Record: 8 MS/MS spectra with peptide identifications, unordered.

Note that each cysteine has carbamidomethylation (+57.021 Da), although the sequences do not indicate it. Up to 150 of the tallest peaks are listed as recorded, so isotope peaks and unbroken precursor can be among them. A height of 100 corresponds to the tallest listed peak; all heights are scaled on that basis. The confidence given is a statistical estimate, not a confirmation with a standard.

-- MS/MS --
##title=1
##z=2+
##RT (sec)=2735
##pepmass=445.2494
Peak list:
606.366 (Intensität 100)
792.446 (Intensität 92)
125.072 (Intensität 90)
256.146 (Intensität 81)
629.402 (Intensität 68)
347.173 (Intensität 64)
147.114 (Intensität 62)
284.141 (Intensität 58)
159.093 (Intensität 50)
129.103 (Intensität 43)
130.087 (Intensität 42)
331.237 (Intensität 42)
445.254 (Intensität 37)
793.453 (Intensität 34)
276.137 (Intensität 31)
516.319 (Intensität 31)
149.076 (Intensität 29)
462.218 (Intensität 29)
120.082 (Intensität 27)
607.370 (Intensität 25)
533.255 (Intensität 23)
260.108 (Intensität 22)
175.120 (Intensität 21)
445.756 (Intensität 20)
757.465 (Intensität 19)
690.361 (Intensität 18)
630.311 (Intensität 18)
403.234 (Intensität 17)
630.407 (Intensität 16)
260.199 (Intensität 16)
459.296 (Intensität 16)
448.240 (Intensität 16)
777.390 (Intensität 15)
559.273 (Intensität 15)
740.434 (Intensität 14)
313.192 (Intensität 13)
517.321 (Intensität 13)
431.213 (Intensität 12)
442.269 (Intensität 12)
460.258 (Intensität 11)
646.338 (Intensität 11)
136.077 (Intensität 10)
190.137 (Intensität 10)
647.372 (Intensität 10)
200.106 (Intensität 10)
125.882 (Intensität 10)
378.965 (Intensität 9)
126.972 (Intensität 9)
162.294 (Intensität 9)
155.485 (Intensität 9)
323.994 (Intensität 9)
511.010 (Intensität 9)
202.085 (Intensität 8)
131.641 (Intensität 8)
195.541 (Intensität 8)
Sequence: PWFQALK (almost certain)
Elemental formula: C45H64N10O9
Theoretical neutral mass: 888.4858 Da
Matched intensity: 66%
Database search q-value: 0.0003
Taxon: Trichoplusia ni
Precursor neutral mass: 888.484 Da
Fragment assignments: 120.082 immonium F; 129.103 y1-H2O+; 130.087 y1-NH3+; 147.114 y1+; 159.093 immonium W; 200.106 int. QA; 256.146 a2+; 260.199 y2+; 276.137 int. FQ; 284.141 b2+; 313.192 int. QAL; 331.237 y3+; 347.173 int. FQA; 431.213 b3+; 442.269 y4-NH3+; 445.254 p++; 445.756 p++ M+1; 459.296 y4+; 460.258 int. FQAL; 462.218 int. WFQ; 533.255 int. WFQA; 559.273 b4+; 606.366 y5+; 607.370 y5+ M+1; 630.311 b5+; 792.446 y6+; 793.453 y6+ M+1

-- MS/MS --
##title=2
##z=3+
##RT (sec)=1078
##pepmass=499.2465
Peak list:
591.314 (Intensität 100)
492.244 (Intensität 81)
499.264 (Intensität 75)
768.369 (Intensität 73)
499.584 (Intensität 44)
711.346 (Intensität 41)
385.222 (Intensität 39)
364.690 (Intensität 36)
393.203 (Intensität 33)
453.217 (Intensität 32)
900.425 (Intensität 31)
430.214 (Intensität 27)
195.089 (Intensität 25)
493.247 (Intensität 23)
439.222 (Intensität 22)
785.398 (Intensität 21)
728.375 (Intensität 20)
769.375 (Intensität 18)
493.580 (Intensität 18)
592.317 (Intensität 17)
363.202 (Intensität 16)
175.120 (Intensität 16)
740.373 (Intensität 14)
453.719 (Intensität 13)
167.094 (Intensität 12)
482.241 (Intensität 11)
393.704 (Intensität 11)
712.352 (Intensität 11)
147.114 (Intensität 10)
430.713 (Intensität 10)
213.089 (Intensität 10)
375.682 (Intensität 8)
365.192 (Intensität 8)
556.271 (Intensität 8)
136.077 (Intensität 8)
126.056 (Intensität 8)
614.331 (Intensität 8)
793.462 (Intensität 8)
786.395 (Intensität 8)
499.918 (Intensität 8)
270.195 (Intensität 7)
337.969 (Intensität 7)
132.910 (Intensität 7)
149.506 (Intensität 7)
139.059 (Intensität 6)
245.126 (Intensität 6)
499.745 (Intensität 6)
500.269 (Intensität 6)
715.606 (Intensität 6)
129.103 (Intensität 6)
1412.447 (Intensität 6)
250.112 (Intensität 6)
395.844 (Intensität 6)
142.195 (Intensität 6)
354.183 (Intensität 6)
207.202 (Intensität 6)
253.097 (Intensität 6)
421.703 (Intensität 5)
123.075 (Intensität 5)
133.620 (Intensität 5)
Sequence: RLDNPN(deam)GHVETSR (almost certain)
Elemental formula: C60H98N22O23
Theoretical neutral mass: 1494.7175 Da
Matched intensity: 68%
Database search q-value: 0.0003
Taxon: Trichoplusia ni
Precursor neutral mass: 1494.718 Da
Fragment assignments: 167.094 int. GH-CO; 175.120 y1+; 195.089 int. GH; 213.089 int. PN(deam); 245.126 y2-NH3+; 270.195 b2+; 363.202 y3+; 364.690 y6++; 365.192 y6++ M+1; 375.682 b7-H2O++; 385.222 b3+; 393.203 y7++; 393.704 y7++ M+1; 453.217 b8++; 453.719 b8++ M+1; 482.241 b4-NH3+; 492.244 y4+; 493.247 y4+ M+1; 556.271 y10++; 591.314 y5+; 592.317 y5+ M+1; 711.346 b6+; 712.352 b6+ M+1; 728.375 y6+; 740.373 a7+; 768.369 b7+; 769.375 b7+ M+1; 785.398 y7+; 786.395 y7+ M+1; 900.425 y8+

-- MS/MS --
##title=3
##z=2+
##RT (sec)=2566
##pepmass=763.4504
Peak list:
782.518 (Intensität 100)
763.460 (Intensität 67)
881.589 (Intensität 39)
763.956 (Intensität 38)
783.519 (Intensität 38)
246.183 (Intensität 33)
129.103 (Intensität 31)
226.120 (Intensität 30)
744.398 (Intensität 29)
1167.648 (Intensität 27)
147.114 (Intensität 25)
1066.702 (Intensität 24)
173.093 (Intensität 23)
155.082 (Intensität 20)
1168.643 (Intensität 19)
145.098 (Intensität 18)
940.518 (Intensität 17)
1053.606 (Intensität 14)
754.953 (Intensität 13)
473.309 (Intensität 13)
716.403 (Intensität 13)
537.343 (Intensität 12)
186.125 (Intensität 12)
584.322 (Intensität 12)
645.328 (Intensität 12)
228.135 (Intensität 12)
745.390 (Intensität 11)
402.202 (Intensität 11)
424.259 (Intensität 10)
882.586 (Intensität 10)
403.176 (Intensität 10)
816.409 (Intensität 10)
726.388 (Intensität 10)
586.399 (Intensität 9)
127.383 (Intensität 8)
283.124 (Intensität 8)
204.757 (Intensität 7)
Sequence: ATATDGKVPVINIVK (almost certain)
Elemental formula: C68H120N18O21
Theoretical neutral mass: 1524.8875 Da
Matched intensity: 93%
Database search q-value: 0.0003
Taxon: Trichoplusia ni
Precursor neutral mass: 1524.886 Da
Fragment assignments: 129.103 y1-H2O+; 145.098 a2+; 147.114 y1+; 155.082 b2-H2O+; 173.093 b2+; 186.125 int. GK; 226.120 b3-H2O+; 228.135 int. IN; 246.183 y2+; 402.202 int. TDGK; 424.259 int. PVIN; 473.309 y4+; 537.343 int. PVINI; 584.322 b12++; 586.399 y5+; 645.328 b7+; 716.403 a8+; 726.388 b8-H2O+; 744.398 b8+; 754.953 p-NH3++; 763.460 p++; 763.956 p++ M+1; 782.518 y7+; 783.519 y7+ M+1; 881.589 y8+; 882.586 y8+ M+1; 940.518 b10+; 1053.606 b11+; 1066.702 y10+; 1167.648 b12+; 1168.643 b12+ M+1

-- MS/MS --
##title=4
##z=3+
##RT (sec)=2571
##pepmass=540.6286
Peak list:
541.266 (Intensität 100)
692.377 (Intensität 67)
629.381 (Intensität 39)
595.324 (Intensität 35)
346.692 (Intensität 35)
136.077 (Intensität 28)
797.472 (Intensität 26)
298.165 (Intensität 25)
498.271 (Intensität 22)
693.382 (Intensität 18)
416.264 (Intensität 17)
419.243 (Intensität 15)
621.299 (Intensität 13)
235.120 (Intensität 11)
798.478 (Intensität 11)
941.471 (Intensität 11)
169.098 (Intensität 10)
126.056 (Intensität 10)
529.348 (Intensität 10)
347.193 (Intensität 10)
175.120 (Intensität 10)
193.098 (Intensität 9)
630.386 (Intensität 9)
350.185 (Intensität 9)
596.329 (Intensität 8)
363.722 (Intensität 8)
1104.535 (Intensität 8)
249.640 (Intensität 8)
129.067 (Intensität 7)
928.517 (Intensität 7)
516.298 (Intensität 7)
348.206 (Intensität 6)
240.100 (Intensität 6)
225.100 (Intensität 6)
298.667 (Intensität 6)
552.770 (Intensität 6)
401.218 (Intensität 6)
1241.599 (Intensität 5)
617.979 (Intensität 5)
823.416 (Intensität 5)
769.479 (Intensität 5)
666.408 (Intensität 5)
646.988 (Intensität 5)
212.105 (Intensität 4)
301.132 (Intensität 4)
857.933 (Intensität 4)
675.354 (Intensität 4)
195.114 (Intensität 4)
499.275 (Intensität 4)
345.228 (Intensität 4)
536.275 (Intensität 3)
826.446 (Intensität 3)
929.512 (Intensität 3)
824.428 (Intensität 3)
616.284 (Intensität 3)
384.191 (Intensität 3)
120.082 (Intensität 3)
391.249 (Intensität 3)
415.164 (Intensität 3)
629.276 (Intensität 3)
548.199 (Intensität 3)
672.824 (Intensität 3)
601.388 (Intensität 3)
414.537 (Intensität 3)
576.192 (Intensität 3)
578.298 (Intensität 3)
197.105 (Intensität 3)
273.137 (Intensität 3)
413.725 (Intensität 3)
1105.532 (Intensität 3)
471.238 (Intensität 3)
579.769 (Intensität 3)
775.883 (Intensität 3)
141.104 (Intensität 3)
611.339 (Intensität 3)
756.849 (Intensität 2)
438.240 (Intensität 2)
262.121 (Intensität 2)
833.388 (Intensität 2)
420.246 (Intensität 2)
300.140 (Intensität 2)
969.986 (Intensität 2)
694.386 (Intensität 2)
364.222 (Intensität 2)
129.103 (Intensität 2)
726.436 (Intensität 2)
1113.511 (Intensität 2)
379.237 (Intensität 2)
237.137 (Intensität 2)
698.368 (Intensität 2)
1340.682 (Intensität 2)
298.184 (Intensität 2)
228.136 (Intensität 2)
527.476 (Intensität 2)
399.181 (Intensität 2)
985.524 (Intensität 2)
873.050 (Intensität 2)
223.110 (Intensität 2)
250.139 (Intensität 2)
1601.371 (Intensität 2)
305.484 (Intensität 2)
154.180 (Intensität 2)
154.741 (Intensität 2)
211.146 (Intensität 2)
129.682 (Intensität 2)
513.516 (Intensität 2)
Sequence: PHLAPLPAMPPPPER (almost certain)
Elemental formula: C75H118N20O18S
Theoretical neutral mass: 1618.8654 Da
Matched intensity: 54%
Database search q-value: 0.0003
Taxon: Trichoplusia ni
Precursor neutral mass: 1618.864 Da
Fragment assignments: 141.104 int. AP-CO; 169.098 int. AP; 175.120 y1+; 195.114 int. PP; 211.146 int. PL; 235.120 b2+; 249.640 y4++; 250.139 y4++ M+1; 298.165 y5++; 298.667 y5++ M+1; 300.140 int. PAM; 346.692 y6++; 347.193 y6++ M+1; 348.206 b3+; 363.722 b7++; 364.222 b7++ M+1; 379.237 int. APLP; 384.191 y3-NH3+; 391.249 a4+; 401.218 y3+; 419.243 b4+; 420.246 b4+ M+1; 498.271 y4+; 499.275 y4+ M+1; 516.298 b5+; 578.298 y5-NH3+; 595.324 y5+; 596.329 y5+ M+1; 601.388 a6+; 629.381 b6+; 630.386 b6+ M+1; 675.354 y6-NH3+; 692.377 y6+; 693.382 y6+ M+1; 694.386 y6+ M+2; 726.436 b7+; 769.479 a8+; 797.472 b8+; 798.478 b8+ M+1; 823.416 y7+; 928.517 b9+; 929.512 b9+ M+1

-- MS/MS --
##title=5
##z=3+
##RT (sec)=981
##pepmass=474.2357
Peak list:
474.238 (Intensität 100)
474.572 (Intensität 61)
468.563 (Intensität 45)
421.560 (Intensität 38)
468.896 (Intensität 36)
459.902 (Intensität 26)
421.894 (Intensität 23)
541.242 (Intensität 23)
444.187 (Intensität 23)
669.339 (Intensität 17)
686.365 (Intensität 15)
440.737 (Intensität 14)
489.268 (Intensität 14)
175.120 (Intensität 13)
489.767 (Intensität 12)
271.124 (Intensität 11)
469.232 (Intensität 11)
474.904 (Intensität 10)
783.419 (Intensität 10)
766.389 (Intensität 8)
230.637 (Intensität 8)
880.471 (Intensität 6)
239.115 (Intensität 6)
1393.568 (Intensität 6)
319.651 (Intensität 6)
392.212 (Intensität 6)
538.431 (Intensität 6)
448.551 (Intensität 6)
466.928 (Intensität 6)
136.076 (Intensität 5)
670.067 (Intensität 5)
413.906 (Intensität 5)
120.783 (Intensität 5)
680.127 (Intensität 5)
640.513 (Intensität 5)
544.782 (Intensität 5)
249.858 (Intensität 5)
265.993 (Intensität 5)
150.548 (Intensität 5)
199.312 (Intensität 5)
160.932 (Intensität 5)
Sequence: (carb)-DREPPPPERER (highly likely)
Elemental formula: C58H93N21O21
Theoretical neutral mass: 1419.6855 Da
Matched intensity: 82%
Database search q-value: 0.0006
Taxon: Trichoplusia ni
Precursor neutral mass: 1419.685 Da
Fragment assignments: 175.120 y1+; 230.637 y3++; 271.124 b4++; 319.651 b5++; 392.212 y6++; 421.560 y10+++; 421.894 y10+++ M+1; 440.737 y7++; 444.187 b3+; 468.563 p-NH3+++; 468.896 p-NH3+++ M+1; 469.232 p-NH3+++ M+2; 474.238 p+++; 474.572 p+++ M+1; 474.904 p+++ M+2; 489.268 y8++; 489.767 y8++ M+1; 541.242 b4+; 544.782 y9-H2O++; 669.339 y5-NH3+; 686.365 y5+; 766.389 y6-NH3+; 783.419 y6+; 880.471 y7+

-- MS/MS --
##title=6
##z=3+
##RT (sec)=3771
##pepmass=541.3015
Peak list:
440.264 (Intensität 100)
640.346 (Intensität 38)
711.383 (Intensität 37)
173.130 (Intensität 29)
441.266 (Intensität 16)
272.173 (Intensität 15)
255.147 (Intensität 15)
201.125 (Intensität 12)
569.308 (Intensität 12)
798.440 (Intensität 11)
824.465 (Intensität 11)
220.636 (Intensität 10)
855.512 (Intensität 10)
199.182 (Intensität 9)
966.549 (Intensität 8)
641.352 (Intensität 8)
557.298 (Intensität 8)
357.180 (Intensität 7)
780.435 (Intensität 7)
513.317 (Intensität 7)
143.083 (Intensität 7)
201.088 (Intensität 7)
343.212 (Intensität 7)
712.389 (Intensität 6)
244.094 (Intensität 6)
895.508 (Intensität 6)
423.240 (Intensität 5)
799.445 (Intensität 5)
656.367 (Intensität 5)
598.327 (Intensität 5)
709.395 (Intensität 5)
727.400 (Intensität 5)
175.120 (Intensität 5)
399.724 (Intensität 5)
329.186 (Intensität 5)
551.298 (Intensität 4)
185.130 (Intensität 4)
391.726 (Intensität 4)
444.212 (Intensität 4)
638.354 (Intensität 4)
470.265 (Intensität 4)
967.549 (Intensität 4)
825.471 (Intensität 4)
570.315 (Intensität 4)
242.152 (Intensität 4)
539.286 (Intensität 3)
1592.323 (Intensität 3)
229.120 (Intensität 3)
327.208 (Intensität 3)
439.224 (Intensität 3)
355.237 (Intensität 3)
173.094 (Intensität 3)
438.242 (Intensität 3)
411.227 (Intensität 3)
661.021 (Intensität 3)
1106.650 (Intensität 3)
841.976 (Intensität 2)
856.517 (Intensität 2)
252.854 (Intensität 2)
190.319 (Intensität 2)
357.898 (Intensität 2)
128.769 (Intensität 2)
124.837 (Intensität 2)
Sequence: SLQDLVAALAAEPAPR (almost certain)
Elemental formula: C71H120N20O23
Theoretical neutral mass: 1620.8835 Da
Matched intensity: 87%
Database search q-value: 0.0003
Precursor neutral mass: 1620.883 Da
Fragment assignments: 143.083 int. AA; 173.094 int. AE-CO; 173.130 a2+; 175.120 y1+; 185.130 int. AL; 201.088 int. AE; 201.125 b2+; 220.636 y4++; 229.120 int. DL; 242.152 int. LQ; 244.094 int. QD; 255.147 y2-NH3+; 272.173 y2+; 327.208 int. AALA; 329.186 b3+; 343.212 y3+; 355.237 int. LVAA; 357.180 int. LQD; 423.240 y4-NH3+; 440.264 y4+; 441.266 y4+ M+1; 444.212 b4+; 470.265 int. LQDL; 539.286 b5-H2O+; 551.298 y5-H2O+; 557.298 b5+; 569.308 y5+; 570.315 y5+ M+1; 638.354 b6-H2O+; 640.346 y6+; 641.352 y6+ M+1; 656.367 b6+; 709.395 b7-H2O+; 711.383 y7+; 712.389 y7+ M+1; 727.400 b7+; 780.435 b8-H2O+; 798.440 b8+; 799.445 b8+ M+1; 824.465 y8+; 825.471 y8+ M+1; 895.508 y9+; 966.549 y10+; 967.549 y10+ M+1

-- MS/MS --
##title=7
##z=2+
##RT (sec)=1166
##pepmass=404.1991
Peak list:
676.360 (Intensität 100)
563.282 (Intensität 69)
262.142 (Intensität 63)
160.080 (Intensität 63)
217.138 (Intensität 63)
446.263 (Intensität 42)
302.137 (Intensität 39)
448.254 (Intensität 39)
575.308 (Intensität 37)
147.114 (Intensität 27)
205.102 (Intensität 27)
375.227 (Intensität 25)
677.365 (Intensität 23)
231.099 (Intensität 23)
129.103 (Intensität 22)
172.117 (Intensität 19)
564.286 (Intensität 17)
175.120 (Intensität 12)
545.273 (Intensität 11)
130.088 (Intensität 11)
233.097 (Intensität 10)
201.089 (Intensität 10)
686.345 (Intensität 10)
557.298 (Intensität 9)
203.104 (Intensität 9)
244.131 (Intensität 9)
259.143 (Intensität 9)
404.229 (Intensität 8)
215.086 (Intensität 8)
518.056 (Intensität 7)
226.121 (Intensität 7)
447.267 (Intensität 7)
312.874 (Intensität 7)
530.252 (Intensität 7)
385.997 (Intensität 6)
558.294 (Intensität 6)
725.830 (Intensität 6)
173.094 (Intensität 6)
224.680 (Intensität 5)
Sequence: MTEALDK (almost certain)
Elemental formula: C33H58N8O13S
Theoretical neutral mass: 806.3844 Da
Matched intensity: 58%
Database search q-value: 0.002
Taxon: Trichoplusia ni
Precursor neutral mass: 806.384 Da
Fragment assignments: 129.103 y1-H2O+; 130.088 y1-NH3+; 147.114 y1+; 173.094 int. EA-CO; 201.089 int. EA; 203.104 int. TE-CO; 205.102 a2+; 215.086 b2-H2O+; 231.099 int. TE; 233.097 b2+; 244.131 y2-H2O+; 262.142 y2+; 302.137 int. TEA; 375.227 y3+; 446.263 y4+; 447.267 y4+ M+1; 557.298 y5-H2O+; 575.308 y5+; 676.360 y6+; 677.365 y6+ M+1

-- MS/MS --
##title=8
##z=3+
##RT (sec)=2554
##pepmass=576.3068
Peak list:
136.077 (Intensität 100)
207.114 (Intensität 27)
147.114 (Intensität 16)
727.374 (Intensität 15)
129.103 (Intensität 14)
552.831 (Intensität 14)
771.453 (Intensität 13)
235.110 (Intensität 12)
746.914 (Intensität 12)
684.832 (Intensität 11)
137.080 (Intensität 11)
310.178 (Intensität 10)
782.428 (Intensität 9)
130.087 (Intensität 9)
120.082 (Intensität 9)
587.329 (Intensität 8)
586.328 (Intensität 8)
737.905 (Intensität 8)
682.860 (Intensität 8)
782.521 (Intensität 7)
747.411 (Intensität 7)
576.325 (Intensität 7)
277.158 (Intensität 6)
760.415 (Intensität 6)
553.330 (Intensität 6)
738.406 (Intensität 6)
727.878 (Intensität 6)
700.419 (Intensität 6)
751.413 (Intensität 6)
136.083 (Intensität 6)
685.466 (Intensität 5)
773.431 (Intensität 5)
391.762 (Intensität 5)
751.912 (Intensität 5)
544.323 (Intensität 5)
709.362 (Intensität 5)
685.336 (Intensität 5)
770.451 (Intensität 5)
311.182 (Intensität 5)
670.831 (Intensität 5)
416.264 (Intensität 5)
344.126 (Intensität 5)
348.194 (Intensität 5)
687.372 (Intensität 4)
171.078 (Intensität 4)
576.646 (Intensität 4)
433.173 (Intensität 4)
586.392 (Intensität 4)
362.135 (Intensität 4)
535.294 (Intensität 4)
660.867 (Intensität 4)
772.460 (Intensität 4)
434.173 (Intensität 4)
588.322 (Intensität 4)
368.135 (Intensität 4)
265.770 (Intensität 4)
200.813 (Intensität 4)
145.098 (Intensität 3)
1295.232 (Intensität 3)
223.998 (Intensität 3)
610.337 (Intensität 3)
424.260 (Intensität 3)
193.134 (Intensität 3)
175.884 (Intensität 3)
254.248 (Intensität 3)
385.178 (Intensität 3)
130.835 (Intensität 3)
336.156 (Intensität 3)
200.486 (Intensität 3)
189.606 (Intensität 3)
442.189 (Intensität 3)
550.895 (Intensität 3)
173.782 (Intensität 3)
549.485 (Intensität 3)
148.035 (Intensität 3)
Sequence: YATATDGKVPVINIVK plus a calcium ion in place of two protons (+37.947 Da), site not determined (highly likely)
Taxon: Trichoplusia ni
Precursor neutral mass: 1725.899 Da
Fragment assignments: 129.103 y1-H2O+; 130.087 y1-NH3+; 136.077 immonium Y; 137.080 immonium Y M+1; 147.114 y1+; 207.114 a2+; 235.110 b2+; 336.156 b3+; 391.762 y7++; 424.260 int. PVIN; 586.392 y5+; 610.337 y11++; 660.867 y12++; 684.832 b13++; 685.336 b13++ M+1; 685.466 y6+; 687.372 y13-H2O++; 737.905 y14-H2O++; 738.406 y14-H2O++ M+1; 746.914 y14++; 747.411 y14++ M+1; 773.431 y15-H2O++; 782.428 y15++; 782.521 y7+

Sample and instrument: The sample under study is from Trichoplusia ni. Sample conditions: strain: High Five cells; material: purified recombinant human UBR4/KCMF1/CALM1 complex with copurified insect proteins; extract: HisTrap affinity and size-exclusion purification. The protein sample was treated with trypsin for digestion. How were the spectra acquired? On Orbitrap Exploris 480, using HCD.